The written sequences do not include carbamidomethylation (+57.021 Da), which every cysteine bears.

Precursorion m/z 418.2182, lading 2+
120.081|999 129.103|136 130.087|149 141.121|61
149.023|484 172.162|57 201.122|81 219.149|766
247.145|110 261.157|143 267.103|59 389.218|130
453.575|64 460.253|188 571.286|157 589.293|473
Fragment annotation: {"y3": 261.157, "y5": 389.218, "y6": 460.253, "y7": 589.293, "b2": 247.145, "y1-H2O": 129.103, "y1-NH3": 130.087, "y7-H2O": 571.286, "a2": 219.149, "imm F": 120.081}
Possible peptides:
- FVEAGAGGK 99%
Molecular formula: C37H58N10O12
Theoretical neutral mass: 834.4236 Da
Mass error: -2.1 ppm
Explained intensity: 80%
Backbone bonds with an ion: 4 of 8
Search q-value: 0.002
Source protein: Cell wall mannoprotein 1 (AO090011000119, Q2U193)
Stretches of unproven order: F1-V2, G5-A6, G7-K9

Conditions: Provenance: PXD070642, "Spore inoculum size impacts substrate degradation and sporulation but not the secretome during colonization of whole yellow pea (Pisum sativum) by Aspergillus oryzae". The study's record names Lathyrus oleraceus and Aspergillus oryzae RIB40. Sample details: material: aqueous extract of colonized pea; time: 7 days; medium: whole yellow pea (solid-state fermentation). Proteins were cut into peptides with trypsin. The data come from Orbitrap Exploris 480.